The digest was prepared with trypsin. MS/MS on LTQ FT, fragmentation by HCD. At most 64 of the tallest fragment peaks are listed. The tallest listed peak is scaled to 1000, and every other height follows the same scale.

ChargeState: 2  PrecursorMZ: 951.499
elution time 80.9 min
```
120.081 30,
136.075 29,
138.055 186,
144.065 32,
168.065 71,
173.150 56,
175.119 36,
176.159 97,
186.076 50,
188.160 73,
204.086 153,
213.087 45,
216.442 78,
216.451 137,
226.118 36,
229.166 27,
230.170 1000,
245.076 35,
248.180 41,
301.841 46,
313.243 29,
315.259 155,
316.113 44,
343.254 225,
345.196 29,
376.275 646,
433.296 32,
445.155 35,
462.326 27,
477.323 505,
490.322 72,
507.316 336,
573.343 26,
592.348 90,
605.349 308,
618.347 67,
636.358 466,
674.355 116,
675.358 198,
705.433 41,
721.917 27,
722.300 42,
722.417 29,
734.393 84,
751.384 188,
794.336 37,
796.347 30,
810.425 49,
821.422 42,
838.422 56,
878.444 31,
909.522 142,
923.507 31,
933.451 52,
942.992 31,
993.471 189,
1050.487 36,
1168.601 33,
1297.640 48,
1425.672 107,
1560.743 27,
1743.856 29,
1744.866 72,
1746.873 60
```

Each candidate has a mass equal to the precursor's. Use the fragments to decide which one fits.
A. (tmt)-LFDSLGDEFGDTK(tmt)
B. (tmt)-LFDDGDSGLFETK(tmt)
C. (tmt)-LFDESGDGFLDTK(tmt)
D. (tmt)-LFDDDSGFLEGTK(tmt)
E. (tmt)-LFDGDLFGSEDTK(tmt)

C; (tmt)-LFDESGDGFLDTK(tmt). Matched b and y ions stand at 8 for A, 7 for B, 16 for C, 7 for D and 8 for E.

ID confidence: confident, 99%
Fragment annotation:
  120.081 imm F
  230.170 whole tag
  315.259 a(1)
  343.254 b(1)
  376.275 y(1)
  462.326 a(2)
  477.323 y(2)
  490.322 b(2)
  592.348 y(3)
  605.349 b(3)
  705.433 y(4)
  734.393 b(4)
  821.422 b(5)
  878.444 b(6)
  909.522 y(6)
  993.471 b(7)
  1050.487 b(8)
  1168.601 y(9)
  1297.640 y(10)
  1425.672 b(11)